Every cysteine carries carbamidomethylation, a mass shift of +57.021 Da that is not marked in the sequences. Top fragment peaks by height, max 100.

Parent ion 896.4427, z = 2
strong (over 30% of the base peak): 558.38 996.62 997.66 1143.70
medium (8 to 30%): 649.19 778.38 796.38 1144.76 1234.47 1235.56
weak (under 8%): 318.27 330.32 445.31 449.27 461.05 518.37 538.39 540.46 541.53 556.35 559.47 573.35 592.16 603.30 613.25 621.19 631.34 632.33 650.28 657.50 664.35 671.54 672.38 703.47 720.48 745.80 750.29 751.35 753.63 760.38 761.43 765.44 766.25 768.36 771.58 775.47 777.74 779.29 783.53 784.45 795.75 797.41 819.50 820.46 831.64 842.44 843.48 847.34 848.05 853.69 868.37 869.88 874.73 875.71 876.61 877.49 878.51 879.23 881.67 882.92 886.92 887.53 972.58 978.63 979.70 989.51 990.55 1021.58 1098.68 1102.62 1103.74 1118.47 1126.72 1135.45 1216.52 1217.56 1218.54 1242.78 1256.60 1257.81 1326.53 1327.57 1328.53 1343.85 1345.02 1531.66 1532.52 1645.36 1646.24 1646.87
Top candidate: MMGESIFPGANVPTVNK, probability 0.99
Molecular formula: C78H126N20O24S2
Matched intensity: 72%
Backbone bonds with an ion: 9 of 16
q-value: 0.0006
Organism: Saccharomyces cerevisiae
Measured neutral mass: 1790.871 Da
Marked peaks:
- y5, 558.38
- y6, 657.50
- y7, 771.58
- y8, 842.44
- y10, 996.62
- y11, 1143.70
- y12, 1256.60
- y13, 1343.85
- b6, 649.19
- b7, 796.38
- b10, 1021.58
- b11, 1135.45
- b12, 1234.47
- b15, 1531.66
- y5-H2O, 540.46
- y10-NH3, 979.70
- y11-NH3, 1126.72
- b6-H2O, 631.34
- b7-H2O, 778.38
- b12-H2O, 1216.52
- a7, 768.36
- y5-H2O+i, 541.53
- y5+i, 559.47
- b6-H2O+i, 632.33
- b6+i, 650.28
- b7-H2O+i, 779.29
- b7+i, 797.41
- y8+i, 843.48
- y10+i, 997.66
- y11+i, 1144.76
- b12+i, 1235.56
- y13+i, 1345.02
- b15+i, 1532.52

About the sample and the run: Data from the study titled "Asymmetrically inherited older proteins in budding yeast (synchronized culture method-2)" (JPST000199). Sample source (organism): Saccharomyces cerevisiae. The sample: run type: fraction series; material: mother cells; time: one synchronized cell cycle from virgin G1 cells; fraction: 10. The peptides come from proteins digested with trypsin. Run on LTQ Orbitrap. Fragment m/z values are accurate only to about 0.5.